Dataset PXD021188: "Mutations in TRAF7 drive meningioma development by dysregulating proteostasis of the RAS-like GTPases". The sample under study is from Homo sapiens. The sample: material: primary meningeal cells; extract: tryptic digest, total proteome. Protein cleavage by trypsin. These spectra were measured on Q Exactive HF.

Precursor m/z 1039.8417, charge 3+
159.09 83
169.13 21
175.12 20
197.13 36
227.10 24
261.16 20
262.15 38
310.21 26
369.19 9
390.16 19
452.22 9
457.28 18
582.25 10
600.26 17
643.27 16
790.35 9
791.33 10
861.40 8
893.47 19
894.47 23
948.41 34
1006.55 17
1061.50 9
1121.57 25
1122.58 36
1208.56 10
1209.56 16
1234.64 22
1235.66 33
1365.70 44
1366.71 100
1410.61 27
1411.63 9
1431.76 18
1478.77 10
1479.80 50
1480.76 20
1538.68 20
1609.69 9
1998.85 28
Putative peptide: LSWPVLFLYPEYAQSDFISAFHEDSR
Reliability: strong
PTMs: none; Formula: C148H205N33O42; Monoisotopic mass: 3116.4920 Da; Mass error: +3.6 ppm; Matched intensity: 40%; Bond coverage: 12 of 25; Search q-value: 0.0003; Protein match: Tetratricopeptide repeat protein 4 (TTC4, O95801); Location: 274-299; Species: Homo sapiens; Stretches of unproven order: L1-Y9, P10-Y12, S15-D16, H22-D24
Peak annotations:
imm W 159.09
y2+ 262.15
y8+ 948.41
y17+ 1998.85
y12+ 1410.61
int(PVL) 310.21
y1+ 175.12
y13+ 1538.68
int(YPE) 390.16
int(PVLF) 457.28
y5+ 643.27
y10+ 1208.56
y14+ 1609.69
b3-H2O+ 369.19
y6+ 790.35
y9+ 1061.50
y7+ 861.40